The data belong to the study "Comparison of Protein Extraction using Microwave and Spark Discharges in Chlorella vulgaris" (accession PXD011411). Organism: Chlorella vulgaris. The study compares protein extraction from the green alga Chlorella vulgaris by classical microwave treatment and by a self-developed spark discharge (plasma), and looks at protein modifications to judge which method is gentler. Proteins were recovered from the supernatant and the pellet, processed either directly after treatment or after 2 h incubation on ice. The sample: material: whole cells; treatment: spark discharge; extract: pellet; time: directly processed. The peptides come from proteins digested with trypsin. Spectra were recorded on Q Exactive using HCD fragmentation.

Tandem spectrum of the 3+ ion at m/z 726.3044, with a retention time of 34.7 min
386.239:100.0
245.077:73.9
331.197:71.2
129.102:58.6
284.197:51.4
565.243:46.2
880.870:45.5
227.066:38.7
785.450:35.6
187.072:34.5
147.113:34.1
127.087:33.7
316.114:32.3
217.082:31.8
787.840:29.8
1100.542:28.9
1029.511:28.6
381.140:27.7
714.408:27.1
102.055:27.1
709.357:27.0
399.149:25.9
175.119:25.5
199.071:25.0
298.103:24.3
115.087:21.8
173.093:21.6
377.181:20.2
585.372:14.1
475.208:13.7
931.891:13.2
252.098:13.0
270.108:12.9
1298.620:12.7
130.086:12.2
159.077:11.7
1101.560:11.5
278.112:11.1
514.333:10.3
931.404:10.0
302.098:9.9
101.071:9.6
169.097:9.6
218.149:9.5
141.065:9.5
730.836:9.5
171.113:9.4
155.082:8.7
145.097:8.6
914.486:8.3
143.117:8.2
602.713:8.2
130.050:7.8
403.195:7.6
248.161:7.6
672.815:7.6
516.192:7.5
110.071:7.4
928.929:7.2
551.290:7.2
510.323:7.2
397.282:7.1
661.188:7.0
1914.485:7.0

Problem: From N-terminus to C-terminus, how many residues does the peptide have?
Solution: The peptide is 21 residues long.

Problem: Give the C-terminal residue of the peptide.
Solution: Lysine, K.

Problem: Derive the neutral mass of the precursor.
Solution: Neutral mass = 3 × (m/z − 1.00728) = 2175.891 Da.

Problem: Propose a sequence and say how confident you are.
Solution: EDATGEDDDEADEAEAKPAAK
Probability correct: 99%

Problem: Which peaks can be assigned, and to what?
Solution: 102.06: a1, 129.10: y1-H2O, 130.09: y1-NH3, 141.07: internal TG-H2O, 145.10: y3²⁺, 147.11: y1, 155.08: internal AT-H2O, 159.08: internal TG, 169.10: internal PA, 173.09: internal AT, 187.07: internal DA, 217.08: a2, 218.15: y2, 227.07: b2-H2O, 245.08: b2, 298.10: b3-H2O, 302.10: internal GED, 316.11: b3, 386.24: y4, 399.15: b4-H2O, 514.33: y5, 585.37: y6, 672.82: y13²⁺, 714.41: y7, 785.45: y8, 787.84: y15²⁺, 880.87: y17²⁺, 914.49: y9, 931.40: y18²⁺, 1029.51: y10, 1100.54: y11

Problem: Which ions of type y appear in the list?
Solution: y1, y2, y3, y4, y5, y6, y7, y8, y9, y10, y11, y13, y15, y17 and y18.

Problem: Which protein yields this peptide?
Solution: Calnexin (D9Q98_002350, A0A9D4TXE9), residues 497 to 517.